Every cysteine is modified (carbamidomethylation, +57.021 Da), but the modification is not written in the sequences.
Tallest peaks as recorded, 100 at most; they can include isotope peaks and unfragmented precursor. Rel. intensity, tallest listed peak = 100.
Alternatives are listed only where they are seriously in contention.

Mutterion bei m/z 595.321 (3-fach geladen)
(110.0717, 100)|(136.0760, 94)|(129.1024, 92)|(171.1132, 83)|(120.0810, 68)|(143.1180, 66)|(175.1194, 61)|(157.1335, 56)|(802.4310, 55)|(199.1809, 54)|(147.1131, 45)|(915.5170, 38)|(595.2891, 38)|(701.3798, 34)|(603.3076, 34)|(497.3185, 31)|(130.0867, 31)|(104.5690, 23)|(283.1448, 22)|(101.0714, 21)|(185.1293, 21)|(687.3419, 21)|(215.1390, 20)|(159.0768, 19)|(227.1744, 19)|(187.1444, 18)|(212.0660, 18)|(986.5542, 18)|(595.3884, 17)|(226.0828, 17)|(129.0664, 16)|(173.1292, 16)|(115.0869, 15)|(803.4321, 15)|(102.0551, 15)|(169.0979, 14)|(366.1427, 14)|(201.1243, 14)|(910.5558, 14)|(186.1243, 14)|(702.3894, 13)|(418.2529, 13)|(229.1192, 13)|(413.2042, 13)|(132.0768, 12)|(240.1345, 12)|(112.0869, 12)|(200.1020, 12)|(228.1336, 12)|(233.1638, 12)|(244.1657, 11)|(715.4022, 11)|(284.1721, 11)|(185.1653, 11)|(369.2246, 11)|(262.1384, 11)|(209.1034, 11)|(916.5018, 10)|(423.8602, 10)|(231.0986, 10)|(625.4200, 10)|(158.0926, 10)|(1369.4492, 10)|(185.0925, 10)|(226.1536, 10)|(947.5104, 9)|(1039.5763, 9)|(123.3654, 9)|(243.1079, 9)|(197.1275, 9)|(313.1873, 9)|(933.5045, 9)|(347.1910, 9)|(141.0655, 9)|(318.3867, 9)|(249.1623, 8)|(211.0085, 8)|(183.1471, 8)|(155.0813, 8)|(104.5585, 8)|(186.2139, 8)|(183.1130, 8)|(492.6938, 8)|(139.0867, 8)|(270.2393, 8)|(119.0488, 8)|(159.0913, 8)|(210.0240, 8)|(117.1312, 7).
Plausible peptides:
* ILNQM[+15.9949]EEGVEKPRPK (fairly confident)
PTMs: oxidation on M5
Chemical formula: C76H130N22O25S
Monoisotopic mass: 1782.9298 Da
Bonds covered: 7 of 14
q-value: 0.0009
Protein match: Transcription termination/antitermination protein NusG (nusG, A0ABR4RGF2)
Location: 107-121
Taxon: Bordetella bronchiseptica
Neutral mass: 1782.941 Da
Stretches of unproven order: N3-E6, G8-E10, P12-R13
Assignments:
- 147.1131: y_1
- 244.1657: y_2
- 497.3185: y_4
- 249.1623: y_4 2+
- 625.4200: y_5
- 910.5558: y_8
- 1039.5763: y_9
- 227.1744: b_2
- 129.1024: y_1-H2O
- 130.0867: y_1-NH3
- 226.1536: y_2-H2O
- 369.2246: y_6-NH3 2+
- 418.2529: y_7-H2O 2+
- 199.1809: a_2
- 101.0714: imm. Q
- 102.0551: imm. E
- 112.0869: imm. R-NH3

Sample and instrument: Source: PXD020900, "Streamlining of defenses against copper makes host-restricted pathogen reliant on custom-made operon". The sample derives from Bordetella bronchiseptica. Digestion of the proteins employed trypsin. What were the spectra measured on? Q Exactive.